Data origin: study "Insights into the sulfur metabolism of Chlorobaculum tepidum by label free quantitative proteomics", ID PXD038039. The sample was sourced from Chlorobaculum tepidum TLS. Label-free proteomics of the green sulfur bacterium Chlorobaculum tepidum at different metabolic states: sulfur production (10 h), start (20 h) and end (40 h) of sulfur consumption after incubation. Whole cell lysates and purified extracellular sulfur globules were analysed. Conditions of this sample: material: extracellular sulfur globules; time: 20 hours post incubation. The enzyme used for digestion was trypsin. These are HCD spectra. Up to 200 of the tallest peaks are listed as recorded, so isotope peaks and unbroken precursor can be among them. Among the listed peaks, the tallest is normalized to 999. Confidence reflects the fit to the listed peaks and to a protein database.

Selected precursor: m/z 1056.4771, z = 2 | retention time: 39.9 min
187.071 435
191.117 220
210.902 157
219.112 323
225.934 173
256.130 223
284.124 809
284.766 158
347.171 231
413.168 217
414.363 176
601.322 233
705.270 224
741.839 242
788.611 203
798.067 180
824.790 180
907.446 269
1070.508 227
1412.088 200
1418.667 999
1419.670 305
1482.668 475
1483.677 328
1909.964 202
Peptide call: FAQPGEPGEEYELEM(ox)ELK (fairly high)
Formula: C93H138N20O34S | Intensity explained: 69% | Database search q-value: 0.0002 | Protein match: GTPase Obg (obg, Q8KAF0) | Position in protein: 140-157 | Taxon: Chlorobaculum tepidum | Observed mass: 2110.940 Da
Peak identities:
* 191.117 = a2
* 219.112 = b2
* 284.124 = PGE internal
* 347.171 = b3
* 413.168 = EPGE internal
* 601.322 = y5-CH4SO
* 705.270 = PGEEYE internal
* 741.839 = y12 2+
* 907.446 = y7
* 1070.508 = y8
* 1418.667 = y12-CH4SO
* 1419.670 = y12-CH4SO 13C
* 1482.668 = y12
* 1483.677 = y12 13C